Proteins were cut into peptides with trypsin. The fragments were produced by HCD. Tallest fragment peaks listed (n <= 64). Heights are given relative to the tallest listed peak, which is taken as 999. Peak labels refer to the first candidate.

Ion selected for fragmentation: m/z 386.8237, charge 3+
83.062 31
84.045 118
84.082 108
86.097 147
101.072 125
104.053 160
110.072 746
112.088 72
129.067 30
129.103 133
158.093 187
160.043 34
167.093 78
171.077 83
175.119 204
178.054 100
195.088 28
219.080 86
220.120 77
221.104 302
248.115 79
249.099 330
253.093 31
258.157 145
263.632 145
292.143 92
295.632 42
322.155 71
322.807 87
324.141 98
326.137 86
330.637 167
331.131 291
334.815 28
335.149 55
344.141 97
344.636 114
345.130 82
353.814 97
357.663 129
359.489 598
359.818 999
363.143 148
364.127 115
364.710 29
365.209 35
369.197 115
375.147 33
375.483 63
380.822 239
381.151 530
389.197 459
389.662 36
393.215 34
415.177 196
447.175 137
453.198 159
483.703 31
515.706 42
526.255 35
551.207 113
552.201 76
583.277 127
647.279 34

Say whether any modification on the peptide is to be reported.
Yes. Modification(s): oxidation on M8.

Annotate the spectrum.
ion	m/z
y1	175.119
y2	322.155
y3	453.198
y4++	295.632
y5	647.279
y5++	324.141
y6++	389.662
y7++	447.175
y8++	515.706
y8+++	344.141
b3	381.151
y1-NH3	158.093
y2-CH4SO	258.157
y3-CH4SO	389.197
y4-CH4SO	526.255
y4-CH4SO++	263.632
y5-CH4SO	583.277
y5-CH4SO++	292.143
y6-CH4SO++	357.663
y7-CH4SO++	415.177
y8-CH4SO++	483.703
b2-H2O	248.115
b2-NH3	249.099
b3-H2O	363.143
b3-NH3	364.127
b5-H2O	551.207
b6-H2O++	344.636
b6-NH3++	345.130
a1	101.072
p-H2O+++	380.822
Imm-Q-NH3	84.045
Imm-M	104.053
Imm-H	110.072
Imm-R-NH3	112.088

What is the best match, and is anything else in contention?
QHDMGHMM[Oxidation]R, high, 90% or QHDMGHM[Oxidation]MR, very low, 10%
Localization is not certain.